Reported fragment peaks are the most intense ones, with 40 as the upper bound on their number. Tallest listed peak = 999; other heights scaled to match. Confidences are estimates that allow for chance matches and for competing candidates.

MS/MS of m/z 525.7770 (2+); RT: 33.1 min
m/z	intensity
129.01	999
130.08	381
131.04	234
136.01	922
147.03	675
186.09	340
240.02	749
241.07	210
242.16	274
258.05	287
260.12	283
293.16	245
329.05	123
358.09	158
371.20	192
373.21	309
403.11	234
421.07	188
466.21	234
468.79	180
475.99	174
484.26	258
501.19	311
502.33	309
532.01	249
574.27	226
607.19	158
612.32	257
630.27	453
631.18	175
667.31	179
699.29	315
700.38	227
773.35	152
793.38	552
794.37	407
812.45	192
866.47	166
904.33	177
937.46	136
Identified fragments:
147.03 y1 +K
260.12 y2 +L
373.21 y3 +L
501.19 y4 +Q
630.27 y5 +E
793.38 y6 +Y
258.05 b2 +EQ
421.07 b3 +Y
904.33 b7
129.01 y1-H2O
242.16 y2-H2O
484.26 y4-NH3
612.32 y5-H2O
240.02 b2-H2O
403.11 b3-H2O
773.35 b6-H2O
136.01 immonium Y
631.18 y5 iso1
Hits:
1) EQYEQLLK [confident]
PTMs: none
Share of listed intensity explained: 59%
Measured neutral mass: 1049.539 Da

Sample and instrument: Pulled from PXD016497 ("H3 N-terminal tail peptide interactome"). The biological source of the sample is Xenopus laevis. Conditions of this sample: material: egg extract; extract: biotinylated H3.3 N-terminal tail peptide pull-down, streptavidin beads. Digested with trypsin. The mass spectrometer used was Orbitrap Fusion, with HCD as the fragmentation method. The fragment scans are low resolution (about ±0.5 m/z).